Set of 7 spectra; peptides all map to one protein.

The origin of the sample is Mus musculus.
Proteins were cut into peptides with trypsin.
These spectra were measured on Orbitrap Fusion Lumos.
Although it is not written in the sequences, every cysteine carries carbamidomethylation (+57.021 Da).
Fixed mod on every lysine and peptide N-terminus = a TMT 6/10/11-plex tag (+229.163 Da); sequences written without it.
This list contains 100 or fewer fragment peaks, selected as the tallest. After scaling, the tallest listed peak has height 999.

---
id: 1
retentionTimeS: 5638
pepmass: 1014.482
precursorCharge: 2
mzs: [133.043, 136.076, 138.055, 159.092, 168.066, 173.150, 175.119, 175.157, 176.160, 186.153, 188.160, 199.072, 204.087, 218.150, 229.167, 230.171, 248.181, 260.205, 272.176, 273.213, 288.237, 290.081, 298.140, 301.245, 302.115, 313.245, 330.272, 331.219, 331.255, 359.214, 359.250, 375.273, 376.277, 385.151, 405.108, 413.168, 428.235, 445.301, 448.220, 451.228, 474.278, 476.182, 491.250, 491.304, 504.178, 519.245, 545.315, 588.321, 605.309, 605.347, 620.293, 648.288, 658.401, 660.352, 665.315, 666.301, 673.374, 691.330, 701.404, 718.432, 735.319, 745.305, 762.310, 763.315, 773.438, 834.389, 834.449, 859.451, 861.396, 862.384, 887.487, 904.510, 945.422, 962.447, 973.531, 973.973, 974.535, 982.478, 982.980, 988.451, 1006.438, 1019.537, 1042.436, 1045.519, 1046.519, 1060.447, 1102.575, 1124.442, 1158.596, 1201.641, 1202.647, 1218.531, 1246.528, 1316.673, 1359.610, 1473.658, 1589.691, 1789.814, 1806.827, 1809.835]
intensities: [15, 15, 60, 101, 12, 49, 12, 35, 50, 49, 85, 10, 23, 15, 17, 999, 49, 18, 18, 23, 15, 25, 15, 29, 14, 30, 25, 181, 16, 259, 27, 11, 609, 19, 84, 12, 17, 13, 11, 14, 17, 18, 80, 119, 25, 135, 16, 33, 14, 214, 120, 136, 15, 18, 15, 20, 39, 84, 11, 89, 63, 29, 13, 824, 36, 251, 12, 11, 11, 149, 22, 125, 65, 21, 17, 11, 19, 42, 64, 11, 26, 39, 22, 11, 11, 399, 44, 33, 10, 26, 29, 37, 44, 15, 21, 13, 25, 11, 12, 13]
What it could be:
1) ECEDVM(+15.99)DWINDK	99%
Matched peaks:
Imm-C(cam)	133.04
Imm-W	159.09
cleaved tag	230.17
internal-CE	290.08
internal-DW	302.12
a1	331.22
b1	359.21
y1-NH3	359.25
y1	376.28
internal-CED	405.11
y2-NH3	474.28
a2	491.25
y2	491.30
internal-CEDV	504.18
b2	519.25
y3-NH3	588.32
y3	605.35
a3	620.29
b3	648.29
y4-NH3	701.40
y4	718.43
a4	735.32
b4-H2O	745.31
b4	763.32
a5	834.39
b5	862.38
y5-NH3	887.49
y5	904.51
b6-CH4SO	945.42
precursor-CH4SO(2+)	982.48
precursor-CH4SO(2+)+i	982.98
y6	1019.54
b7-CH4SO	1060.45
y7-CH4SO	1102.58
b7	1124.44
y8-CH4SO	1201.64
y8-CH4SO+i	1202.65
b8-CH4SO	1246.53
y9-CH4SO	1316.67
b9-CH4SO	1359.61
b10-CH4SO	1473.66

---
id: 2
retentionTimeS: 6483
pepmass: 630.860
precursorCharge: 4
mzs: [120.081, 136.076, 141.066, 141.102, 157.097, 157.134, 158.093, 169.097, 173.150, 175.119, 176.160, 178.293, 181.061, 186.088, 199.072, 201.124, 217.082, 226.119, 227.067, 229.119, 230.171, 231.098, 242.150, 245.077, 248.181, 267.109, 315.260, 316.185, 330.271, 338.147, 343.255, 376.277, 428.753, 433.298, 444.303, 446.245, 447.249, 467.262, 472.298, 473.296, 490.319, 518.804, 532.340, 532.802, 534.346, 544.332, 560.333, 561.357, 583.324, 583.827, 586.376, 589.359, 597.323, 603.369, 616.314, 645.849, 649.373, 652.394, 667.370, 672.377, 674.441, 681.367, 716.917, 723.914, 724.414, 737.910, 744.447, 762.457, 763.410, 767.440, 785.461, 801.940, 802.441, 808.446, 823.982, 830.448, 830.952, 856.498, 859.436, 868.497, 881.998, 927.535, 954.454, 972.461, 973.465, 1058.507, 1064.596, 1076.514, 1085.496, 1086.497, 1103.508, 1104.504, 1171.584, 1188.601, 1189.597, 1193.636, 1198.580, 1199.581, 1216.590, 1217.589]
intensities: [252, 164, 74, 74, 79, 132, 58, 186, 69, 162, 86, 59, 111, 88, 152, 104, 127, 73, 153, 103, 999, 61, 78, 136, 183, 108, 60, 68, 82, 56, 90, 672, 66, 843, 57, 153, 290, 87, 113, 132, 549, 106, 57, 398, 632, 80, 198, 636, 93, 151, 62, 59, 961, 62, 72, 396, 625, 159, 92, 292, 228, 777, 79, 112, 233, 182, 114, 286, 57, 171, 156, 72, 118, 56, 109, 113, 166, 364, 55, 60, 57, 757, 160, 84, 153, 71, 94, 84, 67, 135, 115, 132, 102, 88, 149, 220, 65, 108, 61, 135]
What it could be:
1) LEAELAAHEPAIQGVLDTGK	99%
Matched peaks:
internal-PA-CO	141.10
internal-GV	157.10
internal-QG-CO	158.09
internal-PA	169.10
internal-QG	186.09
internal-DT-H2O	199.07
internal-LD-CO	201.12
internal-DT	217.08
internal-LD	229.12
cleaved tag	230.17
internal-IQ	242.15
internal-HE	267.11
a1	315.26
y4-H2O(2+)	316.19
internal-AHE	338.15
b1	343.26
y1	376.28
y2	433.30
a2	444.30
internal-PAIQG	467.26
b2	472.30
b8(2+)	532.80
y3	534.35
b9(2+)	597.32
b10(2+)	645.85
y4	649.37
b4	672.38
b11(2+)	681.37
b12(2+)	737.91
y5-H2O	744.45
y5	762.46
b5	785.46
b13(2+)	801.94
b13(2+)+i	802.44
b14(2+)	830.45
b14(2+)+i	830.95
b6	856.50
b7	927.54
b8	1064.60
b9	1193.64

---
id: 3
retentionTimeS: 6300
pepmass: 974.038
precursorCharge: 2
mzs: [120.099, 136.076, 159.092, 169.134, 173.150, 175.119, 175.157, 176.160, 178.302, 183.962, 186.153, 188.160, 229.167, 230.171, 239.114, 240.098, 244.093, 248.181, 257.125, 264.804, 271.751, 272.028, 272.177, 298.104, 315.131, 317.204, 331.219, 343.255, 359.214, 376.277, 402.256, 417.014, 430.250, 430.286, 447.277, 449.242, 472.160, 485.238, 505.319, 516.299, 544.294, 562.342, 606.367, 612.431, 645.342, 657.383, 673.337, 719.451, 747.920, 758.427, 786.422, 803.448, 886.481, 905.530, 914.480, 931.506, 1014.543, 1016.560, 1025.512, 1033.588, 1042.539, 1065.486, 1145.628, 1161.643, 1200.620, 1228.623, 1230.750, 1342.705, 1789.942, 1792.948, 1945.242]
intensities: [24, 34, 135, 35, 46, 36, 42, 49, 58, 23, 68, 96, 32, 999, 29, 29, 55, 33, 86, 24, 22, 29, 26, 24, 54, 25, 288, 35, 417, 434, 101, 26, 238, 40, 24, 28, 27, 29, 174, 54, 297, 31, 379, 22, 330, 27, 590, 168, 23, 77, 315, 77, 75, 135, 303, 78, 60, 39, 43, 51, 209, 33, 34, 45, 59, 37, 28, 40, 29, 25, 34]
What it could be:
1) EANELQQWITEK	99%
Matched peaks:
Imm-W	159.09
cleaved tag	230.17
internal-NE	244.09
internal-QQ	257.13
internal-ANE	315.13
a1	331.22
b1	359.21
y1	376.28
a2	402.26
b2	430.25
internal-NELQ	485.24
y2	505.32
a3	516.30
b3	544.29
y3	606.37
a4	645.34
b4	673.34
y4	719.45
a5	758.43
b5	786.42
a6	886.48
y5	905.53
b6	914.48
a7	1014.54
y6-NH3	1016.56
b7-NH3	1025.51
y6	1033.59
b7	1042.54
y7	1161.64
a8	1200.62
b8	1228.62

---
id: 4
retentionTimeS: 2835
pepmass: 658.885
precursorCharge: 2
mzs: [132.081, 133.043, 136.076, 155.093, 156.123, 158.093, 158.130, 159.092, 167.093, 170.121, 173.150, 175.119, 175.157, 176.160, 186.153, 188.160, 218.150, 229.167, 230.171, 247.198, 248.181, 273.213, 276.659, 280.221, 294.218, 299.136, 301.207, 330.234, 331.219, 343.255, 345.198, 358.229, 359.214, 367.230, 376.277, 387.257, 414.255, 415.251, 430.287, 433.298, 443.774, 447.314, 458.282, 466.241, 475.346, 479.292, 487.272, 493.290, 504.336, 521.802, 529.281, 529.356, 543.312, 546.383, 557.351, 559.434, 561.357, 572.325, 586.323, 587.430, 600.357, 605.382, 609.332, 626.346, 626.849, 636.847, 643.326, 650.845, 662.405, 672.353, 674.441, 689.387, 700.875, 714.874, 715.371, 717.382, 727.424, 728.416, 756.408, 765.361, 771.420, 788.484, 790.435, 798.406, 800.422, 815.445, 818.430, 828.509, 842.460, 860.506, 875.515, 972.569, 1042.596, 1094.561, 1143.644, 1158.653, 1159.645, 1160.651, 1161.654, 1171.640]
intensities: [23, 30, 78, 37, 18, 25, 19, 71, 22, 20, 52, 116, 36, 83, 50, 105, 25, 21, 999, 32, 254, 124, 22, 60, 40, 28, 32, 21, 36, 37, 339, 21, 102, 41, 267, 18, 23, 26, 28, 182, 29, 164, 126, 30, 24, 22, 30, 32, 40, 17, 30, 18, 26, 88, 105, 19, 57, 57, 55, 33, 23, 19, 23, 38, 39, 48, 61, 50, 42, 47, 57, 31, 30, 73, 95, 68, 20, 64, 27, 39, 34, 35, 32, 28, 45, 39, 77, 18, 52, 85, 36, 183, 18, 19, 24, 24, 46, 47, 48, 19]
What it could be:
1) DPSNLQGK	99%
Matched peaks:
cleaved tag	230.17
internal-PSN	299.14
b1	345.20
y1	376.28
a2	414.26
y2	433.30
b3	529.28
y3	561.36
b4	643.33
y4	674.44
a5	728.42
b5	756.41
y5	788.48
y6	875.52
y7	972.57
Likely co-fragmented peptide: EVVCTHCPTGTAGK, 3+, precursor 659.01. Ions: b2 458.28, y3 504.34, b3 557.35, y4 605.38, y5 662.41, b4 717.38, b5 818.43, y7 860.51

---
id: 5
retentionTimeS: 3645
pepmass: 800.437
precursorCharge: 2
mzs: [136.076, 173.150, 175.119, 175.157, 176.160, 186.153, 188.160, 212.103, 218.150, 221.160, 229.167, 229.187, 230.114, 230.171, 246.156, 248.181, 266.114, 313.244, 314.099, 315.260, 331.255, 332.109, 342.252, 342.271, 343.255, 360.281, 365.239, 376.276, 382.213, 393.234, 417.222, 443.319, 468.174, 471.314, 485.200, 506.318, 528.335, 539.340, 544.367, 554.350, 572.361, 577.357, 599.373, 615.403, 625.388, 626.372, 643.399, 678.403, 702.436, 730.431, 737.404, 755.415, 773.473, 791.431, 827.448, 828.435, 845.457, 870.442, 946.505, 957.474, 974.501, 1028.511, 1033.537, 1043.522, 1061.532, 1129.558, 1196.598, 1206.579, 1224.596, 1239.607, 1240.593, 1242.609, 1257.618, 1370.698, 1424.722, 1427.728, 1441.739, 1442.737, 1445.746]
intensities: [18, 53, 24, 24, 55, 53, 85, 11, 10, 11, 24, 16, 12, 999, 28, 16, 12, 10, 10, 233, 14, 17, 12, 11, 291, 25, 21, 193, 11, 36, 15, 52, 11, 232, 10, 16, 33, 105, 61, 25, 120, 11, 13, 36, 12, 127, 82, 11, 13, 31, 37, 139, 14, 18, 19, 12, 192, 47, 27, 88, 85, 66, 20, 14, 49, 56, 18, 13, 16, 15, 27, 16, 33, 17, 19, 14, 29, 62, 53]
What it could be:
1) LQTASDESYK	99%
Matched peaks:
Imm-Y	136.08
internal-QT-H2O	212.10
internal-QT	230.11
cleaved tag	230.17
internal-SDE-H2O	314.10
a1	315.26
internal-SDE	332.11
b1	343.26
y1	376.28
a2	443.32
b2	471.31
y2	539.34
a3	544.37
b3-H2O	554.35
b3	572.36
a4	615.40
b4-H2O	625.39
y3	626.37
b4	643.40
a5	702.44
b5	730.43
y4-H2O	737.40
y4	755.42
precursor-H2O(2+)	791.43
b6-H2O	827.45
b6-NH3	828.44
b6	845.46
y5	870.44
a7	946.51
y6	957.47
b7	974.50
y7	1028.51
a8	1033.54
b8-H2O	1043.52
b8	1061.53
y8	1129.56
a9	1196.60
b9-H2O	1206.58
b9	1224.60
y9-H2O	1239.61
y9-NH3	1240.59
y9	1257.62

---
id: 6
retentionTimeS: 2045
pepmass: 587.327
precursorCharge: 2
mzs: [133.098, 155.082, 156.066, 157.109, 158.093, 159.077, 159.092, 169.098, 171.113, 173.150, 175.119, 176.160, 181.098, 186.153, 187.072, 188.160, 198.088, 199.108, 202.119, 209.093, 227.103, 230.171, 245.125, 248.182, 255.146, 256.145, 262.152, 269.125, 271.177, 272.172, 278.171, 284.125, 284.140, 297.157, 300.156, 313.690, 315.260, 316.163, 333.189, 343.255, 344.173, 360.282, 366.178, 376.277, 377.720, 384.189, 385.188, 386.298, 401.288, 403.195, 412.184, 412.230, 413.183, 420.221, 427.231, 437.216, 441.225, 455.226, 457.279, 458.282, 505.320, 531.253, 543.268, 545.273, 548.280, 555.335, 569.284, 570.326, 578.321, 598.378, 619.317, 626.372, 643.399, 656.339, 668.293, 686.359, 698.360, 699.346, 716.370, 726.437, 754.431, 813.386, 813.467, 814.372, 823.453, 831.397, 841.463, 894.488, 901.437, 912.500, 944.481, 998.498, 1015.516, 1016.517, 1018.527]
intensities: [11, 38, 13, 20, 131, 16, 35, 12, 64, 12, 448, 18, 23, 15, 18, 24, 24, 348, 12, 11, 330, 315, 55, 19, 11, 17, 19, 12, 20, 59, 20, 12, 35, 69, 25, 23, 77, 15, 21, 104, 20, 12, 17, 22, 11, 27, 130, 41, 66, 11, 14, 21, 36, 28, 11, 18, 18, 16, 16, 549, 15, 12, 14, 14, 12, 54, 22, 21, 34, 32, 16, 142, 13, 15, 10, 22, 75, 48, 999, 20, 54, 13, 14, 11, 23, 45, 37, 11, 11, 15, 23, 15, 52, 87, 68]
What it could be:
1) LDPAQSASR	99%
Matched peaks:
y1-H2O	157.11
y1-NH3	158.09
internal-SA	159.08
internal-PA	169.10
y1	175.12
cleaved tag	230.17
y2-NH3	245.13
y2	262.15
internal-DPA	284.13
internal-PAQ	297.16
a1	315.26
y3-NH3	316.16
y3	333.19
b1	343.26
internal-PAQS	384.19
y4-NH3	403.20
internal-DPAQ	412.18
y4	420.22
internal-PAQSA	455.23
b2	458.28
y5-NH3	531.25
y5	548.28
b3	555.34
precursor-H2O(2+)	578.32
a4	598.38
y6	619.32
b4	626.37
y7-H2O	698.36
y7-NH3	699.35
y7	716.37
a5	726.44
b5	754.43
y8-H2O	813.39
a6	813.47
y8-NH3	814.37
b6-H2O	823.45
y8	831.40
b6	841.46
b7-H2O	894.49
b7	912.50

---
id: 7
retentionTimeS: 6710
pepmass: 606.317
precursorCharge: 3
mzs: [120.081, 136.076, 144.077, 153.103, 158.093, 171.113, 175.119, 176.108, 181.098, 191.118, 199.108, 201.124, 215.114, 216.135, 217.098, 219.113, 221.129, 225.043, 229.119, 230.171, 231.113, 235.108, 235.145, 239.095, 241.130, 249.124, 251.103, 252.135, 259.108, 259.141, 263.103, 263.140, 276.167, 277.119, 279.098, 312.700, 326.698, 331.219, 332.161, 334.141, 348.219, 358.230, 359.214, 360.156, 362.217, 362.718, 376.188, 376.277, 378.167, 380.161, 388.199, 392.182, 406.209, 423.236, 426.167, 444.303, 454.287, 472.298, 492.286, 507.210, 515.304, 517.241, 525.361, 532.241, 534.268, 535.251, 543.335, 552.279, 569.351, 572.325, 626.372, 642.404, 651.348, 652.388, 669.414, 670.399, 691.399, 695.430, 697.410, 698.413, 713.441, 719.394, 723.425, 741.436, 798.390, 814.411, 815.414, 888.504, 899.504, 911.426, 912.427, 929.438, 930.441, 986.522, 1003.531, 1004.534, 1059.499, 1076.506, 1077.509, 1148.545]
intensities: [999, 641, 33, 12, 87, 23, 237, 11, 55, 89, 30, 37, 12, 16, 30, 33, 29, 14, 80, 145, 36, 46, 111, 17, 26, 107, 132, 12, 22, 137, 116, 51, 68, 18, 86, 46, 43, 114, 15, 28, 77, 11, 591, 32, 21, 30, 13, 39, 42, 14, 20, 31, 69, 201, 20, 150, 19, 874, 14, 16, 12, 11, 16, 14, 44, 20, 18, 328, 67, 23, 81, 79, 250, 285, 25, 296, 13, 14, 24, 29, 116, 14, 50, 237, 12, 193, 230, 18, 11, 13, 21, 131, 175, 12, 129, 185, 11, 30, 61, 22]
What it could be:
1) ELPTAFDYVEFTR	99%
Matched peaks:
Imm-F	120.08
Imm-Y	136.08
y1-NH3	158.09
internal-PT-CO	171.11
y1	175.12
internal-PT-H2O	181.10
internal-AF-CO	191.12
internal-PT	199.11
internal-VE-CO	201.12
internal-AF	219.11
internal-FT-CO	221.13
internal-VE	229.12
cleaved tag	230.17
internal-FT-H2O	231.11
internal-FD-CO	235.11
internal-YV-CO	235.15
internal-FT	249.12
internal-DY-CO	251.10
internal-EF-H2O	259.11
y2-NH3	259.14
internal-FD	263.10
internal-YV	263.14
y2	276.17
internal-EF	277.12
internal-DY	279.10
a1	331.22
internal-AFD	334.14
b1	359.21
internal-VEF	376.19
internal-DYV	378.17
internal-YVE	392.18
y3-NH3	406.21
y3	423.24
internal-FDY	426.17
a2	444.30
b2-H2O	454.29
b2	472.30
internal-DYVE	507.21
internal-PTAFD	532.24
y4-H2O	534.27
y4-NH3	535.25
y4	552.28
b3	569.35
a4	642.40
y5	651.35
b4-H2O	652.39
b4	670.40
a5	713.44
b5-H2O	723.43
b5	741.44
y6	814.41
b6	888.50
y7-H2O	911.43
y7	929.44
b7	1003.53
y8	1076.51

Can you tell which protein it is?
Spectrin alpha chain, non-erythrocytic 1 (Sptan1, P16546).